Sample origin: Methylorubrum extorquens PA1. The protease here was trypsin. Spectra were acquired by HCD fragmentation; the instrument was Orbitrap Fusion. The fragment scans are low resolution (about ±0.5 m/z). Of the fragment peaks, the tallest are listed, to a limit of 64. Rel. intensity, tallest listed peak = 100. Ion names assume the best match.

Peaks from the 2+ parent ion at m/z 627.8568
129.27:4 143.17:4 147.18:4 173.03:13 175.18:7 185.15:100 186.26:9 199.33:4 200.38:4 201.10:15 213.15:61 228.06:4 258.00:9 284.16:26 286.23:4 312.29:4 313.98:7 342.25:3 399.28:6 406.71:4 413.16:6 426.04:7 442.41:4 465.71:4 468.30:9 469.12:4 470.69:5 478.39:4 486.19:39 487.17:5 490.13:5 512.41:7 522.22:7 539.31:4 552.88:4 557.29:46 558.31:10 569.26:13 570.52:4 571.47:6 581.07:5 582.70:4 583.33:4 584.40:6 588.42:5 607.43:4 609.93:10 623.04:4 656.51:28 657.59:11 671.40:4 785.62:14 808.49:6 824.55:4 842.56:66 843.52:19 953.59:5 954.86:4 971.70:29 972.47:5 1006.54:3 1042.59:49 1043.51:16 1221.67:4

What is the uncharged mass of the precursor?
1253.699 Da, where the mass equals 2 times (m/z − 1.00728).

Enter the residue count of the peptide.
Peptide length = 12 residues.

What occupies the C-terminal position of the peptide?
R (arginine).

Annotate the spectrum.
y1 175.18
a2 185.15
b2 213.15
b3 284.16
b4 413.16
a5 442.41
y4-H2O 468.30
y4-H2O isotope 469.12
y4 or y9++ 486.19
y5-H2O 539.31
y5 557.29
y5 isotope 558.31
y11-H2O++ 569.26
y6 656.51
y6 isotope 657.59
y7 785.62
y8-H2O 824.55
y8 842.56
y8 isotope 843.52
y9-H2O 953.59
y9 971.70
y10 1042.59
y10 isotope 1043.51

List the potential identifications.
#1 VIAEGEVAPTIR 99%

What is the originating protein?
YsnF/AvaK domain-containing protein (KEC54_21555, A0AAX3WE45), residues 82 to 93; number of other genes with the same peptide: 2.

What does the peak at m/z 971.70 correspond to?
Ion y9 is the peak at m/z 971.70: the last 9 residues (EGEVAPTIR), charge 1+.